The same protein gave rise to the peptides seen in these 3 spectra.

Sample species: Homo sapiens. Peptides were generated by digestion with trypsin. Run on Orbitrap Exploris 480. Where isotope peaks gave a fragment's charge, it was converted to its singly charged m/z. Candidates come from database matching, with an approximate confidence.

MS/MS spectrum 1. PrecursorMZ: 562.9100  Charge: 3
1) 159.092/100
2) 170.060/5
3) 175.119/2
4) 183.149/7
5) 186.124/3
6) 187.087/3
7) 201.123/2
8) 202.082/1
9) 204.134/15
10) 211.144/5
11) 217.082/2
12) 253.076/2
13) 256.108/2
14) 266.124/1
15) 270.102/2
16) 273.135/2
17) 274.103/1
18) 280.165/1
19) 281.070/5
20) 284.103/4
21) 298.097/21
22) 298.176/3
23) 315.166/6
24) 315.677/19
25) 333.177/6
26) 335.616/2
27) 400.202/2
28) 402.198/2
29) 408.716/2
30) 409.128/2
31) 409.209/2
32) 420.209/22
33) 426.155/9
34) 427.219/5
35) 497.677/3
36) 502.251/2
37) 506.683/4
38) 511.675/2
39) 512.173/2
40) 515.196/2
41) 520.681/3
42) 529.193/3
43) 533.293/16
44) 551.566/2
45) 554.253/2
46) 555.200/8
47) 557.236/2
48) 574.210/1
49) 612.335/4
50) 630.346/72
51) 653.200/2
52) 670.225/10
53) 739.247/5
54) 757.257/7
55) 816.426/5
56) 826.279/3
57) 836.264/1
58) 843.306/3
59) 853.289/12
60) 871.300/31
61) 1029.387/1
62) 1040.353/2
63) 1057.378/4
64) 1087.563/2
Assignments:
159.092: Imm-W
630.346: y6
871.300: b7
420.209: y4
298.097: b2
315.677: y6++
533.293: y5
204.134: y2
853.289: b7-H2O
670.225: b5
426.155: b3
555.200: b4
183.149: internal-PL-CO
757.257: b6
333.177: y3
315.166: y3-H2O
739.247: b6-H2O
816.426: y7
211.144: internal-PL
427.219: internal-PLSE
1057.378: b8
612.335: y6-H2O
186.124: y2-H2O
298.176: internal-PLS
843.306: a7
520.681: b8-NH3++
529.193: b8++
557.236: precursor-NH3+++
335.616: b5++
400.202: y7-NH3++
408.716: y7++
217.082: internal-SE
402.198: y4-H2O
653.200: b5-NH3
201.123: internal-LS
270.102: a2
409.128: b3-NH3
1040.353: b8-NH3
1029.387: a8
266.124: internal-HQ
280.165: internal-PLS-H2O
202.082: internal-SN
274.103: internal-SEG
Proposed peptides: {"C(cam)HQEDSNWPLSEGK": "99%"}

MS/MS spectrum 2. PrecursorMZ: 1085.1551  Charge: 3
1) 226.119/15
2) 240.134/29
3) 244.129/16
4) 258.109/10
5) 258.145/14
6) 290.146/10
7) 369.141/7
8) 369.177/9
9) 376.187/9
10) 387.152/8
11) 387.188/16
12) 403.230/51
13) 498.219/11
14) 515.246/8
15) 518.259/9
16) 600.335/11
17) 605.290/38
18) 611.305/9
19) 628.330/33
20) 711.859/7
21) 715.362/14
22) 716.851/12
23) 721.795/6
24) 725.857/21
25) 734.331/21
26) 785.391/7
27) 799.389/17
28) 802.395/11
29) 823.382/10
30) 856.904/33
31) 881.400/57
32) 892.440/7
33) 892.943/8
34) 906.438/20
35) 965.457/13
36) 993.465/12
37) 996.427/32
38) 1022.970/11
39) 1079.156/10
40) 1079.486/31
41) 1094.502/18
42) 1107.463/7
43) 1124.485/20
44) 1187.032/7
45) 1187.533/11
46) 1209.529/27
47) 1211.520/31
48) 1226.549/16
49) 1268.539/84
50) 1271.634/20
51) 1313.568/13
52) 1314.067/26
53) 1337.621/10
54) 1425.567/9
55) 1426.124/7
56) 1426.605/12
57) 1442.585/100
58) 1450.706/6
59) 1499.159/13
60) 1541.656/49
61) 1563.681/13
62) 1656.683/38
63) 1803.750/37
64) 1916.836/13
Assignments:
1442.585: y12
1268.539: y11
881.400: y7
403.230: y3
1541.656: y13
605.290: y5
1656.683: y14
1803.750: y15
628.330: b5
856.904: b14++
996.427: y8
1079.486: precursor-NH3+++
1211.520: y10
240.134: b2-H2O
1209.529: b10
1314.067: y22++ M+1
734.331: y6
725.857: b12++
1124.485: y9
906.438: b15++
1094.502: b9
799.389: b13++
244.129: internal-DK
387.188: b3
715.362: b6
258.145: b2
965.457: b8
1313.568: y22++
1916.836: y16
716.851: b12-H2O++
993.465: b16++
1187.533: b20++ M+1
498.219: b4-NH3
1022.970: y17++
600.335: a5
802.395: b7
1337.621: b11
1079.156: precursor-H2O+++
290.146: y2
258.109: internal-EQ
369.177: b3-H2O
518.259: y4
1425.567: y12-NH3
376.187: internal-LFD
611.305: b5-NH3
515.246: b4
387.152: internal-EEQ
1426.124: b24++
1107.463: y9-NH3
369.141: internal-EEQ-H2O
1187.032: b20++
721.795: y12++
1450.706: b12
Proposed peptides: {"KEEQLSSYEDKLFDVC(pam)GSQDFESDLDR": "90%"}

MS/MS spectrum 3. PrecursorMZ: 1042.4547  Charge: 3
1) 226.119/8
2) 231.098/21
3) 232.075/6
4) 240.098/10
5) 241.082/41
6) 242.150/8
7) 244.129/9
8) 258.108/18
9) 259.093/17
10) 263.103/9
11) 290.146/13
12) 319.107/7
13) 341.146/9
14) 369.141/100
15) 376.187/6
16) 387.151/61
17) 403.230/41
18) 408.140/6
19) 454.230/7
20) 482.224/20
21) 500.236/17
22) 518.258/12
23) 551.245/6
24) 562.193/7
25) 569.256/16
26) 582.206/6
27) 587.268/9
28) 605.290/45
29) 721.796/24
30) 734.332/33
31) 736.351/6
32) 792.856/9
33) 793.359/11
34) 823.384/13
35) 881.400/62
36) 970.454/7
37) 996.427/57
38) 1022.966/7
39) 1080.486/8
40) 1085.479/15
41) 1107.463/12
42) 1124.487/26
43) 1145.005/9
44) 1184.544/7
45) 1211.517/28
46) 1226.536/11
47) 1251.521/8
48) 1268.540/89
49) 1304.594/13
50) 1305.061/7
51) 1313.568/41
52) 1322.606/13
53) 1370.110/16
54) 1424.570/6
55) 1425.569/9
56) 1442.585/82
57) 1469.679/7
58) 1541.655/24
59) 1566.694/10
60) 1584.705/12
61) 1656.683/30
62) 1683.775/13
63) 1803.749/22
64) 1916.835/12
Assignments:
369.141: b3-H2O
1268.540: y11
1442.585: y12
881.400: y7
387.151: b3
996.427: y8
605.290: y5
403.230: y3
1313.568: y22++
241.082: b2-H2O
734.332: y6
1656.683: y14
1211.517: y10
1124.487: y9
721.796: y12++
1541.655: y13
1803.749: y15
231.098: a2
482.224: b4-H2O
258.108: internal-EQ
500.236: b4
259.093: b2
1370.110: y23++
569.256: b5-H2O
1304.594: b11-H2O
1683.775: b14
290.146: y2
1322.606: b11
1584.705: b13
1107.463: y9-NH3
518.258: y4
1916.835: y16
1226.536: y20++
793.359: b13++ M+1
240.098: internal-EQ-H2O
1566.694: b13-H2O
792.856: b13++
244.129: internal-DK
263.103: internal-FD
1425.569: y12-NH3
1145.005: y19++
587.268: b5
1251.521: y11-NH3
242.150: internal-QL
1080.486: y18++
1305.061: y22-NH3++
319.107: internal-C(pam)GS
1469.679: b12
1022.966: y17++
376.187: internal-LFD
232.075: internal-C(pam)G
1424.570: y12-H2O
408.140: internal-YED
Proposed peptides: {"EEQLSSYEDKLFDVC(pam)GSQDFESDLDR": "90%"}

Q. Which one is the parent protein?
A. DNA repair protein RAD50 (RAD50, Q92878).

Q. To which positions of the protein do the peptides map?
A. CHQEDSNWPLSEGK (157-170), KEEQLSSYEDKLFDVCGSQDFESDLDR (618-644), EEQLSSYEDKLFDVCGSQDFESDLDR (619-644).

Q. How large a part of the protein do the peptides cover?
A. Coverage = 41/1312 residues = 3%.